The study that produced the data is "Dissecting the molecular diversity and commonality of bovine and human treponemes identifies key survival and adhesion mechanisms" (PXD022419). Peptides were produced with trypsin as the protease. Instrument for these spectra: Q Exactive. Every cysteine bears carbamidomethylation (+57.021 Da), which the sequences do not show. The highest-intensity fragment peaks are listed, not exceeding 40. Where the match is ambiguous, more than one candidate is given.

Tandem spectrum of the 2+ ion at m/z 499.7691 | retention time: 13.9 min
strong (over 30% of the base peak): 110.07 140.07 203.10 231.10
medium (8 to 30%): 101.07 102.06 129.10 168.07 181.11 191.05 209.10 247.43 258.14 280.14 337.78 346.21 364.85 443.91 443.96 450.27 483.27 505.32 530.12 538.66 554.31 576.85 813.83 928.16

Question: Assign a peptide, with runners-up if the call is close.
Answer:
1. TETIAHAQK: 99%

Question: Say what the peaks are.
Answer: 101.07 -> imm(Q) | 102.06 -> imm(E) | 110.07 -> imm(H) | 129.10 -> y1-H2O | 181.11 -> int AH-CO | 203.10 -> a2 | 209.10 -> int AH | 231.10 -> b2 | 258.14 -> y2-NH3 | 280.14 -> int AHA | 346.21 -> y3 | 483.27 -> y4 | 554.31 -> y5

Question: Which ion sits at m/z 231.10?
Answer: At m/z 231.10 the ion is b2, which denotes the first 2 residues (TE), charge 1+.

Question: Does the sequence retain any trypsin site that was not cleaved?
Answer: Zero.